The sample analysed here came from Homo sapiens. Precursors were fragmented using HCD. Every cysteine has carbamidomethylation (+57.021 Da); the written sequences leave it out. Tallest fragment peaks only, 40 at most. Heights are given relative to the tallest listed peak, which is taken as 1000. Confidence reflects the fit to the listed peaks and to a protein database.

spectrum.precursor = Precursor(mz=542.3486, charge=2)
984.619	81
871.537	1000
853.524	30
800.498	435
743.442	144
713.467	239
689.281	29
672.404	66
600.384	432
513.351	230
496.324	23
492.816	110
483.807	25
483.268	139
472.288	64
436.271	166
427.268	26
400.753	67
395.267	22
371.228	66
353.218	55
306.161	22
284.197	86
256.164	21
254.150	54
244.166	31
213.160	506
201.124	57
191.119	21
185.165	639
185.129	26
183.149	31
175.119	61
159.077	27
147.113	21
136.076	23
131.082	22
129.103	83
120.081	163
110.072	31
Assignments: 147.113 y1 | 513.351 y4 | 600.384 y5 | 713.467 y6 | 800.498 y7 | 400.753 y7^2+ | 871.537 y8 | 436.271 y8^2+ | 984.619 y9 | 492.816 y9^2+ | 213.160 b2 | 284.197 b3 | 371.228 b4 | 129.103 y1-H2O | 496.324 y4-NH3 | 853.524 y8-H2O | 427.268 y8-H2O^2+ | 483.807 y9-H2O^2+ | 353.218 b4-H2O | 185.165 a2 | 131.082 int. AS-CO | 159.077 int. AS | 185.129 int. LA | 201.124 int. SL
Potential peptides:
1) VLASLSPLRK	confident
Elemental formula: C49H90N14O13
Precursor mass error: +1.4 ppm
Intensity explained: 83%
Bonds covered: 7 of 9
Precursor neutral mass: 1082.683 Da
Order taken from the database: P7-R9